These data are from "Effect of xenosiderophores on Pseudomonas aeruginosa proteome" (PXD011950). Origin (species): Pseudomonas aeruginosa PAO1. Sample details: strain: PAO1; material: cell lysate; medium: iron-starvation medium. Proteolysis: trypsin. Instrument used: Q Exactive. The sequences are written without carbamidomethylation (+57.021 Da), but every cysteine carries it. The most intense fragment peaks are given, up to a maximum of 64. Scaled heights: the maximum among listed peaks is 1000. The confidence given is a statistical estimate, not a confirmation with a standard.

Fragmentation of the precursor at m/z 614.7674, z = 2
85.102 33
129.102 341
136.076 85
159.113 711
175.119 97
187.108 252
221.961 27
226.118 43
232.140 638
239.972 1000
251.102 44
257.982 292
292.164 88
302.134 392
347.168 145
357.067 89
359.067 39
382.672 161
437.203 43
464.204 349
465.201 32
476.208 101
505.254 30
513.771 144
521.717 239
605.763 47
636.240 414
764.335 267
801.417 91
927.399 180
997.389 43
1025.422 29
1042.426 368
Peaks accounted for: [(136.08, "immonium Y"), (159.11, "a2"), (175.12, "y1"), (187.11, "b2"), (232.14, "y2"), (292.16, "int. YK"), (302.13, "b3"), (347.17, "y3"), (382.67, "y6 2+"), (437.20, "a4"), (464.20, "y7 2+"), (465.20, "b4"), (476.21, "y4"), (521.72, "y8 2+"), (605.76, "p-H2O 2+"), (636.24, "y5"), (764.34, "y6"), (927.40, "y7"), (997.39, "b8"), (1042.43, "y8")]
ID: SVDYKCEN[+0.9840]GR (firm)
Mods: deamidation on N8
Error: +1.0 ppm
Explained intensity: 68%
Cleavages seen: 8 of 9
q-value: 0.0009
From protein: Membrane-bound lysozyme inhibitor of C-type lysozyme (mliC, Q9I574)
Precursor neutral mass: 1227.520 Da
Order not fixed by the main ion series: S1-V2